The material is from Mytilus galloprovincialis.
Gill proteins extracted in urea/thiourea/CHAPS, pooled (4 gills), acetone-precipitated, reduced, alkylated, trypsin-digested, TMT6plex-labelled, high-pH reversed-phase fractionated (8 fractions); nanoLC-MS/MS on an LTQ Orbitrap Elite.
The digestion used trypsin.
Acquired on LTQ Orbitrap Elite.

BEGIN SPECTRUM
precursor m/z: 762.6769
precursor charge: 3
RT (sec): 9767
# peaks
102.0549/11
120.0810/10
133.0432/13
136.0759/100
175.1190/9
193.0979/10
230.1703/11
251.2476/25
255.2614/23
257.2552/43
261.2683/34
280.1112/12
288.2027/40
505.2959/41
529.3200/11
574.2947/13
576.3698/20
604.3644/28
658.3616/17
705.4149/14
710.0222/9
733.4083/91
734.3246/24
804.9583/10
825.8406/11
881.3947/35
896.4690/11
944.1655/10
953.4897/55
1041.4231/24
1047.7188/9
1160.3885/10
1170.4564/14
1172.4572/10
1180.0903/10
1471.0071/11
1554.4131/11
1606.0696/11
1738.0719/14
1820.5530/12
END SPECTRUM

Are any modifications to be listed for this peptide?
Yes: a TMT 6/10/11-plex tag on the N-terminus, carbamidomethylation on C10 and carbamidomethylation on C12.

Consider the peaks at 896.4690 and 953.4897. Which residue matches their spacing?
gap=57.0207; residue=glycine (G); residue mass=57.0215

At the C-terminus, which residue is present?
Arginine (R)

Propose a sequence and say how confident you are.
(tmt)-FAGVEYGYEC(cam)FC(cam)GNDLR
Conf.: very high, 99%

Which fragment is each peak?
102.0549 Imm-E, 120.0810 Imm-F, 133.0432 Imm-C(cam), 136.0759 Imm-Y, 175.1190 y(1), 230.1703 tag ion, 288.2027 y(2), 505.2959 b(3), 574.2947 y(5), 576.3698 a(4), 604.3644 b(4), 705.4149 a(5), 733.4083 b(5), 734.3246 y(6), 881.3947 y(7), 896.4690 b(6), 953.4897 b(7), 1041.4231 y(8), 1170.4564 y(9)

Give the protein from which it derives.
WSC domain-containing protein (MGAL_10B078032, A0A8B6CJD5), residues 386 to 402; it is shared, with other genes numbering 1.

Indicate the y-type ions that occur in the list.
y1, y2, y5, y6, y7, y8 and y9.

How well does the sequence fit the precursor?
The deviation from the calculated m/z of 762.6768 is +0.2 ppm.